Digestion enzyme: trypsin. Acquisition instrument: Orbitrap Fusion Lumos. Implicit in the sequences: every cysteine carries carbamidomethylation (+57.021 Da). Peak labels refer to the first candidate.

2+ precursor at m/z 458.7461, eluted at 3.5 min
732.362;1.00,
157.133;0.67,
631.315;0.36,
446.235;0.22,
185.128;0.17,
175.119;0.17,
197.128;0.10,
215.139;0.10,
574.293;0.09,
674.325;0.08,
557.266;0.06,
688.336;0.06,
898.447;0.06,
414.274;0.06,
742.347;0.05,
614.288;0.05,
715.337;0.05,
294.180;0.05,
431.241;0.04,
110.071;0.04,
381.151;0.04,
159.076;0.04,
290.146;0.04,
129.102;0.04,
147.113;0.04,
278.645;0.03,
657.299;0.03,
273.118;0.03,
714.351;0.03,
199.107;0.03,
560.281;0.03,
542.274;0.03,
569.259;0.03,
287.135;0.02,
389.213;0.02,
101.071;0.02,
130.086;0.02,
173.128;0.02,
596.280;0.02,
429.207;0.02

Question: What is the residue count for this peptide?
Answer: It has 9 residues.

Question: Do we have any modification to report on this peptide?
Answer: No, there is none to report.

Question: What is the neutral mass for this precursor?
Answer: 915.478 Da, the result of (m/z minus 1.00728) times 2.

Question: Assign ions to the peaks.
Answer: 175.119 y1+ +R, 290.146 y2+ +D, 389.213 y3+ +V, 446.235 y4+ +G, 574.293 y5+ +Q, 631.315 y6+ +G, 732.362 y7+ +T, 185.128 b2+ +AI, 273.118 y2-NH3+, 429.207 y4-NH3+, 557.266 y5-NH3+, 278.645 y5-H2O++, 614.288 y6-NH3+, 714.351 y7-H2O+, 715.337 y7-NH3+, 157.133 a2+, 159.076 internal-TG, 197.128 internal-IT-H2O, 215.139 internal-IT, 287.135 internal-TGQ, 101.071 imm. Q

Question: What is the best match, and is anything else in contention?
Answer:
#1 AITGQGVDR, probability 0.99

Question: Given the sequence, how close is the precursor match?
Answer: The theoretical value, m/z 458.7460, yields a relative error of +0.3 ppm.

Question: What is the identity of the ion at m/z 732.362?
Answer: The peak at m/z 732.362 belongs to y7+, i.e. the last 7 residues (TGQGVDR), charge 1+.